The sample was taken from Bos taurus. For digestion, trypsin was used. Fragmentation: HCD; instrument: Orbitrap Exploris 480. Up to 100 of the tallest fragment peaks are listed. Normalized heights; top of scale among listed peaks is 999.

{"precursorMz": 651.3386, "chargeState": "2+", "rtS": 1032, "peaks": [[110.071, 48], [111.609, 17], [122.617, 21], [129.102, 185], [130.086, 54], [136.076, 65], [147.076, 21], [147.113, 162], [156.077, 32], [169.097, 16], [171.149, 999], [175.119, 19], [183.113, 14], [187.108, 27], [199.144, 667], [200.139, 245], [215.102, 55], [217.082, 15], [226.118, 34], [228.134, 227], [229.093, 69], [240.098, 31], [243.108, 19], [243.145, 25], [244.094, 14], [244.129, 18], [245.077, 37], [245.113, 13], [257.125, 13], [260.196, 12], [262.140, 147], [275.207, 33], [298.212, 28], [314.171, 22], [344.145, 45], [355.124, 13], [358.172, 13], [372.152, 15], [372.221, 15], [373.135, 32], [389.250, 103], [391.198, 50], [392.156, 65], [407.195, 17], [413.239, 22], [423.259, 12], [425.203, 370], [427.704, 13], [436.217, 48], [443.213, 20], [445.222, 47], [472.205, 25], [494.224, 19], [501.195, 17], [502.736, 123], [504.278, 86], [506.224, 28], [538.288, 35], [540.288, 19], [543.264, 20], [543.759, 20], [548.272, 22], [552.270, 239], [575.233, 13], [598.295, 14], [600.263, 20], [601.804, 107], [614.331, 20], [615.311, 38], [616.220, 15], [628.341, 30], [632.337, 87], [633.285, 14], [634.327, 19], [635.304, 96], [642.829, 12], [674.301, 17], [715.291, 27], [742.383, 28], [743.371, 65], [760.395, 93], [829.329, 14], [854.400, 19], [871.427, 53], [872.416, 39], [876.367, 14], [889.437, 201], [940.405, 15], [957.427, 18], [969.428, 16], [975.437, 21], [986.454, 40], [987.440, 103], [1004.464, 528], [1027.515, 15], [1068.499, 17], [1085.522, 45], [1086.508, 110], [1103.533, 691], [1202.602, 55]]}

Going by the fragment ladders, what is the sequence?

Precursor neutral mass is 1300.663 Da (m/z 651.3386, charge state 2+).

The y series is read from the C-terminus and starts from water plus a proton (19.018):
y1 147.113: +128.095 = K
y2 275.207: +128.094 = K
y3 389.250: +114.043 = N
y4 504.278: +115.028 = D
y5 632.337: +128.059 = Q
y6 760.395: +128.058 = Q
y7 889.437: +129.042 = E
y8 1004.464: +115.027 = D
y9 1103.533: +99.069 = V
y10 1202.602: +99.069 = V
Going from the last y ion to the whole peptide (MH+): 99.07 = V

The b series is read from the N-terminus and starts from a proton (1.007):
b2 199.144: +198.137 = a mass that would fit V + V
b3 298.212: +99.068 = V
b4 413.239: +115.027 = D

Calculated mass 1300.662 Da; matched peptide VVVDEQQDNKK.

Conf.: 99%
Ions assigned: a2 = 171.15; y9 = 1103.53; b2 = 199.14; y8 = 1004.46; y9++ = 552.27; y7 = 889.44; y1-H2O = 129.10; y1 = 147.11; y8++ = 502.74; y9-NH3 = 1086.51; y10++ = 601.80; y8-NH3 = 987.44; y3 = 389.25; y6 = 760.40; y5 = 632.34; y4 = 504.28; y6-NH3 = 743.37; internal VD = 215.10; y10 = 1202.60; y1-NH3 = 130.09; y7-H2O = 871.43; y7-H2O++ = 436.22; y7++ = 445.22; internal VDE = 344.15; y9-H2O = 1085.52; y8-H2O = 986.45; y7-NH3 = 872.42; y5-NH3 = 615.31; internal DE = 245.08; y2 = 275.21; internal DEQ = 373.14; y6-H2O = 742.38; b3 = 298.21; internal VD-CO = 187.11; internal VDEQ = 472.21; internal NK = 243.15; internal VVD = 314.17; b4 = 413.24; y9-H2O++ = 543.26; y9-NH3++ = 543.76; internal VVDE = 443.21; y5-H2O = 614.33; y8-NH3++ = 494.22; internal DEQQ = 501.20; internal DE-CO = 217.08; y3-NH3 = 372.22; internal QQD = 372.15; internal QD = 244.09; internal QQ = 257.13; internal DEQ-H2O = 355.12; internal DNK = 358.17; prec-NH3++ = 642.83